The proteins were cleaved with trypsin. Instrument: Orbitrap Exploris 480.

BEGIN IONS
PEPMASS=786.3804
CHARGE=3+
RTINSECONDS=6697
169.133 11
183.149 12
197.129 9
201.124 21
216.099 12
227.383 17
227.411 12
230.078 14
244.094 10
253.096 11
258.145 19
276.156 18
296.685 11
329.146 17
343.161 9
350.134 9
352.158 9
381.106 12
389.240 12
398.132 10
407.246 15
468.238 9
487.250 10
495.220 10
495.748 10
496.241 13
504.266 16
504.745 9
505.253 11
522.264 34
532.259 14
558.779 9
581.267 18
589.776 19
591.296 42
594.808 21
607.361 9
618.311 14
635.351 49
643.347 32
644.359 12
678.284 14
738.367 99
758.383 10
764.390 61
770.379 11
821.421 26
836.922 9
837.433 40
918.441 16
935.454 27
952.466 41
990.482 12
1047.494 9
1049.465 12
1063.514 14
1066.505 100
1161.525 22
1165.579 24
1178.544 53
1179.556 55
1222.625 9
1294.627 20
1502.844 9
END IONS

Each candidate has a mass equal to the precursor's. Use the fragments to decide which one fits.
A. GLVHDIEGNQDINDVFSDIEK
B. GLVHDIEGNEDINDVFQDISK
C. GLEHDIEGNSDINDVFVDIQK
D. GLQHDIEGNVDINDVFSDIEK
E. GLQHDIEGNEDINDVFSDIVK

Answer: A
Matched fragment ions of the b and y series: 21 for A, 8 for B, 0 for C, 13 for D and 0 for E.

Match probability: 99%
Annotated peaks:
y9 1066.505
y6 738.367
b7 764.390
b11 M+1 1179.556
b11 1178.544
b6 635.351
y5 591.296
y8 952.466
y7 837.433
b5 522.264
b9 935.454
b8 821.421
b11-NH3 1161.525
y11 1294.627
y2-H2O 258.145
b11²⁺ 589.776
y2 276.156
b11-NH3²⁺ 581.267
internal NDV 329.146
y4 504.266
y16²⁺ 918.441
b4 407.246
internal ND 230.078
b10 1063.514
b10²⁺ 532.259
y3 389.240
internal QD-CO 216.099
y9-NH3 1049.465
internal HDIE 495.220
y4-NH3 487.250
internal QD 244.094
internal DIN 343.161
b9²⁺ 468.238
a6 607.361
internal FSD 350.134